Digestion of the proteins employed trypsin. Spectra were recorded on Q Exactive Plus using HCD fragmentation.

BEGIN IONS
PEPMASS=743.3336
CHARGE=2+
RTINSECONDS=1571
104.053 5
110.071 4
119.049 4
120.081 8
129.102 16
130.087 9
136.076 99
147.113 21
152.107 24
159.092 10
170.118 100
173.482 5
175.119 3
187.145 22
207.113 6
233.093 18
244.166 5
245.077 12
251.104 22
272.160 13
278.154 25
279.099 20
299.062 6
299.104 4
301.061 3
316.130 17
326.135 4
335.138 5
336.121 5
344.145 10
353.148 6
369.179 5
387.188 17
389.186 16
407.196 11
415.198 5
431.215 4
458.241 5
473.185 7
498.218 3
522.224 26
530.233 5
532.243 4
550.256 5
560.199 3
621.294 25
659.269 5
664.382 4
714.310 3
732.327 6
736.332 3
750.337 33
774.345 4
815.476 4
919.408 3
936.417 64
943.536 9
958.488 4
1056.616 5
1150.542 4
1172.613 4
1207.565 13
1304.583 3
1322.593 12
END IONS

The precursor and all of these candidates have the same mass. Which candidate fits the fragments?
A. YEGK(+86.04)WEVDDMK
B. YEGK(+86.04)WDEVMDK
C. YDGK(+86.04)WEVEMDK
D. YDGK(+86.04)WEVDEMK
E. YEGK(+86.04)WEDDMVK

Pick D, YDGK(+86.04)WEVDEMK. The b and y ion matches total 5 for A, 5 for B, 12 for C, 14 for D and 4 for E.

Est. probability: 90%
Identified fragments:
| m/z | ion |
|---|---|
| 104.05 | imm(M) |
| 129.10 | y1-H2O |
| 130.09 | y1-NH3 |
| 136.08 | imm(Y) |
| 147.11 | y1 |
| 159.09 | imm(W) |
| 244.17 | int. GK(+86.04)-CO |
| 245.08 | int. DE |
| 251.10 | a2 |
| 272.16 | int. GK(+86.04) |
| 278.15 | y2 |
| 279.10 | b2 |
| 316.13 | int. WE |
| 326.14 | int. EVD-H2O |
| 336.12 | b3 |
| 344.15 | int. EVD |
| 387.19 | int. DGK(+86.04) |
| 389.19 | y3-H2O |
| 407.20 | y3 |
| 415.20 | int. WEV |
| 458.24 | int. GK(+86.04)W |
| 473.19 | int. EVDE |
| 522.22 | y4 |
| 532.24 | b4-H2O |
| 550.26 | b4 |
| 621.29 | y5 |
| 732.33 | y6-H2O |
| 736.33 | b5 |
| 750.34 | y6 |
| 936.42 | y7 |
| 1150.54 | y8 |
| 1207.57 | y9 |
| 1304.58 | y10-H2O |
| 1322.59 | y10 |